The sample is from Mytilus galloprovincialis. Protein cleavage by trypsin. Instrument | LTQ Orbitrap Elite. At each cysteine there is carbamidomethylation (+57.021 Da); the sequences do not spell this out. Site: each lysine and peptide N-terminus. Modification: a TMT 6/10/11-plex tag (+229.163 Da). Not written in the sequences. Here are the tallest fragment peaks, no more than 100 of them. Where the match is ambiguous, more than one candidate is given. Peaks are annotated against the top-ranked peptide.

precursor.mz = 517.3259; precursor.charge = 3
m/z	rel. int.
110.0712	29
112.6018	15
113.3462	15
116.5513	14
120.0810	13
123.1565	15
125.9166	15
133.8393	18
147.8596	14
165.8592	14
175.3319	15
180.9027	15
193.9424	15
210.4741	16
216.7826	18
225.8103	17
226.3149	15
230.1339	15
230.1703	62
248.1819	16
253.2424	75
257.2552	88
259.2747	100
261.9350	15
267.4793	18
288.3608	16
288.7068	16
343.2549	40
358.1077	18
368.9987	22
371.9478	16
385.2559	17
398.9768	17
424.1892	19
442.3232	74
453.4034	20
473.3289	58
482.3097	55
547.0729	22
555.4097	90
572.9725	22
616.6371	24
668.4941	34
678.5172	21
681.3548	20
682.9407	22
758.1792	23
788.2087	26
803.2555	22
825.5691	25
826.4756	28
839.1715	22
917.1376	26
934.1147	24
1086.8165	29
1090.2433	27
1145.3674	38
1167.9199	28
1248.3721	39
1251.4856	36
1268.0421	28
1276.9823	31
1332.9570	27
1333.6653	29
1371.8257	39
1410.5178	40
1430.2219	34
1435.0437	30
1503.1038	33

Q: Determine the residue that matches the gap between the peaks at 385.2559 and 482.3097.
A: The spacing of 97.0538 matches proline (P), whose residue mass is 97.0528.

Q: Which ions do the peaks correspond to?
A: 385.2559: y3+ | 482.3097: y4+ | 343.2549: b1+ | 442.3232: b2+ | 555.4097: b3+ | 668.4941: b4+ | 230.1703: whole tag

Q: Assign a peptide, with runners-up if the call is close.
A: LVIIANNTPPLR, confident

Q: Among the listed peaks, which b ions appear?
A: b1, b2, b3 and b4.

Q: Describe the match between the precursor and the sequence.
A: Against the calculated m/z of 517.3258, the error is +0.3 ppm.